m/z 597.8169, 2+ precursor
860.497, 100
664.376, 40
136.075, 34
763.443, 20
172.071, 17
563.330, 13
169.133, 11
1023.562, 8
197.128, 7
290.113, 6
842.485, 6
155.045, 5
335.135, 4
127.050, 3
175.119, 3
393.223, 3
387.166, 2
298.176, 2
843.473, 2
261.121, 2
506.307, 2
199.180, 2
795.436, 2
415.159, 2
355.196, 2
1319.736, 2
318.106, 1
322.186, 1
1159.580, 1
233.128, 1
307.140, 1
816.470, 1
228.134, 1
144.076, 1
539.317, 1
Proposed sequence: GNYPVTGLAFR [confident]
Formula: C55H83N15O15
Precursor error: -0.1 ppm
Order taken from the database: G1-N2
Labelled peaks: y8+ at 860.50, y6+ at 664.38, Imm-Y at 136.08, y7+ at 763.44, b2+ at 172.07, y5+ at 563.33, internal PV-CO at 169.13, y9+ at 1023.56, internal PV at 197.13, y8-H2O+ at 842.49, b2-NH3+ at 155.05, b3+ at 335.14, y1+ at 175.12, y3+ at 393.22, internal PVT at 298.18, y8-NH3+ at 843.47, internal YP at 261.12, y4+ at 506.31, b4-NH3+ at 415.16, internal PVTG at 355.20, b3-NH3+ at 318.11, y2+ at 322.19, internal YP-CO at 233.13, a3+ at 307.14, a2+ at 144.08, internal PVTGLA at 539.32

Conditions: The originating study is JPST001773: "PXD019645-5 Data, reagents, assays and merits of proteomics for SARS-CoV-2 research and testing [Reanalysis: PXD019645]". Digestion of the proteins employed trypsin. The measurements were made on Orbitrap Fusion Lumos.